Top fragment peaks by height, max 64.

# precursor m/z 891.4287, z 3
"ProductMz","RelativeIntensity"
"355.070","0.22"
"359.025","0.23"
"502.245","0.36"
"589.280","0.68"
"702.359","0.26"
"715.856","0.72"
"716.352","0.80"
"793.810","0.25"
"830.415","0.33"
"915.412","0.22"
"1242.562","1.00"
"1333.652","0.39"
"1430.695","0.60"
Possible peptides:
1) LPPPTNEESYNPPEEYLLSPEEK	60%
Peak assignments:
502.245 → y4
589.280 → y5
702.359 → y6
715.856 → y12^2+
716.352 → y12^2+ iso1
1242.562 → b11
1333.652 → y11
1430.695 → y12

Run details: The sample was obtained from Saccharomyces cerevisiae. The sample: strain: BY4741; material: cells; genotype: MAK3-protein A tagged; treatment: bait Mak3p (NatC); extract: IgG affinity purification of translating ribosomes (sel-TRAP). Proteins were subjected to digestion with trypsin. Acquisition: HCD on Q Exactive.